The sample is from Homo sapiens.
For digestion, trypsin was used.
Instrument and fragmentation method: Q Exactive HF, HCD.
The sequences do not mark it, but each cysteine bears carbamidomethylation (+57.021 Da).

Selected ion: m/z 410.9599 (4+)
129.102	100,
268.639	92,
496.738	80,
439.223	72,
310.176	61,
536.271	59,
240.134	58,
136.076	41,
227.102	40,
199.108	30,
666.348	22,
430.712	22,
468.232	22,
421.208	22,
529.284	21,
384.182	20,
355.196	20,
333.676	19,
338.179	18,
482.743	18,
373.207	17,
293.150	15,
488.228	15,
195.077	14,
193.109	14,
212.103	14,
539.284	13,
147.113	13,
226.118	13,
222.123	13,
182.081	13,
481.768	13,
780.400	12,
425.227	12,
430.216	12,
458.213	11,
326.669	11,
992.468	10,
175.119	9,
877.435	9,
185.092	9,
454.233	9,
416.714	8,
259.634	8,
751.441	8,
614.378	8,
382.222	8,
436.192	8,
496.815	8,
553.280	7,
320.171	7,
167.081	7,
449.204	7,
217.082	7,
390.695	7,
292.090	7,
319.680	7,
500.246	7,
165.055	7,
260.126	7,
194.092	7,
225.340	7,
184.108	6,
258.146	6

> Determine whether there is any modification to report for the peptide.
No.

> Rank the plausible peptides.
DPNHFRPAGLPEKY
How sure: 99%
Runners-up: n/a

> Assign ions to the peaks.
182.081 y1; 310.176 y2; 439.223 y3; 536.271 y4; 268.639 y4^2+; 384.182 b6^2+; 468.232 b8^2+; 992.468 b9; 496.738 b9^2+; 553.280 b10^2+; 293.150 y2-17; 421.208 y3-18; 259.634 y4-18^2+; 260.126 y4-17^2+; 195.077 b2-18; 488.228 b9-17^2+; 185.092 a2; 184.108 int(PN-28); 199.108 int(PE-28); 212.103 int(PN); 226.118 int(PAG); 227.102 int(PE); 240.134 int(EK-18); 258.146 int(EK); 355.196 int(PEK); 382.222 int(RPAG); 136.076 imm(Y)

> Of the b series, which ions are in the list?
b6, b8, b9 and b10.

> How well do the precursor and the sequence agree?
The theoretical value, m/z 410.9599, yields a relative error of -0.1 ppm.